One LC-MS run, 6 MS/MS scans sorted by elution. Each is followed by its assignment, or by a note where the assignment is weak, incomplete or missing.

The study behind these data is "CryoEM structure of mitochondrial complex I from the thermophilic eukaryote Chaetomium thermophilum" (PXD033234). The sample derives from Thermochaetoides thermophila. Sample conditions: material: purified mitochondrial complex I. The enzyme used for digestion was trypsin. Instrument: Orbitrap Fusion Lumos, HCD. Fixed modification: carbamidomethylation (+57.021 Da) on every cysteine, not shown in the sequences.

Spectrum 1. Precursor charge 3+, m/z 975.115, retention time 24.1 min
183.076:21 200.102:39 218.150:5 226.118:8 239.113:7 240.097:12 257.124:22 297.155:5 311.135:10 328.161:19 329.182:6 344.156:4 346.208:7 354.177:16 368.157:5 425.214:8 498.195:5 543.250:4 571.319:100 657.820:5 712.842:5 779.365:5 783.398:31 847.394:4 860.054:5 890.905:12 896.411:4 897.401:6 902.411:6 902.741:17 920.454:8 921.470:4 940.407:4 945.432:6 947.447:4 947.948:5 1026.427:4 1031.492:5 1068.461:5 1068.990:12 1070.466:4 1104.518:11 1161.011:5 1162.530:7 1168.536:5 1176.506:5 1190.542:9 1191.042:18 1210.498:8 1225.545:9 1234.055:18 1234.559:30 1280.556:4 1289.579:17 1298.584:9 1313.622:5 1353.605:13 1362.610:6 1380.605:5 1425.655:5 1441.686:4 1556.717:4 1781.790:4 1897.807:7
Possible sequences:
* AQQQSGDAWGISHDQHQQHPDPQQAK selected as M+1, 99%
Theoretical neutral mass: 2921.3189 Da
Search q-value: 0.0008
Observed mass: 2922.323 Da (M+1 peak)
Annotated peaks: 183.076 -> b(2)-NH3 | 200.102 -> b(2) | 218.150 -> y(2) | 226.118 -> int. PQ | 257.124 -> int. QQ | 311.135 -> b(3)-NH3 | 328.161 -> b(3) | 329.182 -> y(3)-NH3 | 344.156 -> int. QQS | 346.208 -> y(3) | 354.177 -> int. PQQ | 425.214 -> int. PQQA | 543.250 -> b(5) | 571.319 -> y(5) | 712.842 -> y(12)-NH3²⁺ | 783.398 -> y(7) | 847.394 -> y(14)²⁺ | 890.905 -> y(15)²⁺ | 920.454 -> y(8) | 947.447 -> y(16)²⁺ | 947.948 -> y(16)²⁺ isotope | 1031.492 -> y(9)-NH3 | 1068.990 -> y(18)²⁺ | 1070.466 -> b(19)²⁺ | 1104.518 -> y(19)²⁺ | 1176.506 -> b(21)²⁺ | 1190.542 -> y(21)²⁺ | 1191.042 -> y(21)²⁺ isotope | 1225.545 -> y(22)-NH3²⁺ | 1234.055 -> y(22)²⁺ | 1234.559 -> y(22)²⁺ isotope | 1280.556 -> b(23)-NH3²⁺ | 1289.579 -> y(23)-NH3²⁺ | 1313.622 -> y(11) | 1353.605 -> y(24)-NH3²⁺ | 1441.686 -> y(12) | 1556.717 -> y(13)

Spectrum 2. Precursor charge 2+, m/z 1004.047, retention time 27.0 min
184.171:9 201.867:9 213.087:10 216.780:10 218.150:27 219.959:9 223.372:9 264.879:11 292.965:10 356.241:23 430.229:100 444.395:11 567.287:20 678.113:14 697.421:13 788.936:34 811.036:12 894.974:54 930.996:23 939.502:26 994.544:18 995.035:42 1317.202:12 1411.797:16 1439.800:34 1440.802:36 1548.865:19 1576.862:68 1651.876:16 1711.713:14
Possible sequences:
* AKRPMIIVGSGVTEHPDAK selected as M+1, 90%
Theoretical neutral mass: 2005.0779 Da
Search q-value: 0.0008
Observed mass: 2006.079 Da (M+1 peak)
Annotated peaks: 213.087 -> int. PD | 218.150 -> y(2) | 356.241 -> b(3) | 430.229 -> y(4) | 567.287 -> y(5) | 697.421 -> b(6) | 788.936 -> b(15)²⁺ | 894.974 -> b(17)²⁺ | 994.544 -> p-H2O²⁺ | 995.035 -> p-NH3²⁺ | 1439.800 -> b(14) | 1440.802 -> b(14) isotope | 1548.865 -> a(15) | 1576.862 -> b(15)

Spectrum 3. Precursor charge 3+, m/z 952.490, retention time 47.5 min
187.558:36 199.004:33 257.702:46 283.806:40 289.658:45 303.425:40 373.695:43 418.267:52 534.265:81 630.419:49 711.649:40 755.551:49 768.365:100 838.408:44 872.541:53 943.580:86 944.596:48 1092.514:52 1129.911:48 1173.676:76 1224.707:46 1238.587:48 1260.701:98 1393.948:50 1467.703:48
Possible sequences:
* YAPIHADPPEFVEQSTEAEILVTGIK selected as M+1, 90%
Theoretical neutral mass: 2853.4436 Da
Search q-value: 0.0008
Observed mass: 2854.448 Da (M+1 peak)
Annotated peaks: 418.267 -> y(4) | 534.265 -> int. PIHAD | 630.419 -> y(6) | 768.365 -> b(7) | 872.541 -> y(8) | 943.580 -> y(9) | 1173.676 -> y(11) | 1238.587 -> b(11) | 1260.701 -> y(12)

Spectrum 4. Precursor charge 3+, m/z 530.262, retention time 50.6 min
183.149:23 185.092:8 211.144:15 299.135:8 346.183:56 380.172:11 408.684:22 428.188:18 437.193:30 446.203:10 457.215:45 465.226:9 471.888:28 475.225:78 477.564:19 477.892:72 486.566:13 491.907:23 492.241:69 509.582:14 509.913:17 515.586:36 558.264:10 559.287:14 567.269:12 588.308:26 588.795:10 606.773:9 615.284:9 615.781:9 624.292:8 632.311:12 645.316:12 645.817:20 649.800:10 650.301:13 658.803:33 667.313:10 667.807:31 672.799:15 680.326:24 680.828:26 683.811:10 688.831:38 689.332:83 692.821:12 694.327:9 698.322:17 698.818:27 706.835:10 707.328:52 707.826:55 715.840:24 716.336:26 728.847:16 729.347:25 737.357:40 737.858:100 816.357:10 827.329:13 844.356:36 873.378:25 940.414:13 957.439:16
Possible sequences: unassigned
Observed mass: 1587.764 Da

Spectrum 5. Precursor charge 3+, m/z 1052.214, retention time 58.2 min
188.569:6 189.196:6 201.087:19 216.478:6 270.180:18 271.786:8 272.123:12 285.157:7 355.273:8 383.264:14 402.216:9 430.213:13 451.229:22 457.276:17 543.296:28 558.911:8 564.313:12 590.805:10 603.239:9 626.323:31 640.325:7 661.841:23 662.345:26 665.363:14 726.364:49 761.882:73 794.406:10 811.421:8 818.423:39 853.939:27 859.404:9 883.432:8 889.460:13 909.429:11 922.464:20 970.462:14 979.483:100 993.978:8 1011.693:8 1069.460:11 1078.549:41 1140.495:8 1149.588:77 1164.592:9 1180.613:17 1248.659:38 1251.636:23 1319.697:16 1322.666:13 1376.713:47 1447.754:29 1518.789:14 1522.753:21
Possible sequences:
* IGVICPENSPLAAEALAAGAVAVGQETLFER selected as M+1, 99%
Theoretical neutral mass: 3152.6176 Da
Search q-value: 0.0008
Observed mass: 3153.620 Da (M+1 peak)
Annotated peaks: 201.087 -> int. AE | 270.180 -> b(3) | 272.123 -> int. AAE | 285.157 -> int. VGQ | 383.264 -> b(4) | 430.213 -> int. GVIC | 451.229 -> y(3) | 543.296 -> b(5) | 564.313 -> y(4) | 665.363 -> y(5) | 794.406 -> y(6) | 883.432 -> b(8) | 922.464 -> y(7) | 970.462 -> b(9) | 979.483 -> y(8) | 1078.549 -> y(9) | 1149.588 -> y(10) | 1180.613 -> b(11) | 1248.659 -> y(11) | 1251.636 -> b(12) | 1319.697 -> y(12) | 1322.666 -> b(13) | 1376.713 -> y(13) | 1447.754 -> y(14) | 1518.789 -> y(15) | 1522.753 -> b(15)

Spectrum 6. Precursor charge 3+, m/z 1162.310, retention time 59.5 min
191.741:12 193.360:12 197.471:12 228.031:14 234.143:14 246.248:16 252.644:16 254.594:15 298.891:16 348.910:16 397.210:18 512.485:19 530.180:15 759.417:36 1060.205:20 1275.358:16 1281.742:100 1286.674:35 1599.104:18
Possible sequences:
* LNRVEFPSLTEVGSLTFQALPALDAVTLGPLSK selected as M+1, 60%
Observed mass: 3483.908 Da (M+1 peak)
Annotated peaks: 234.143 -> y(2) | 397.210 -> int. PALD | 759.417 -> b(6) | 1281.742 -> y(13) | 1286.674 -> b(11)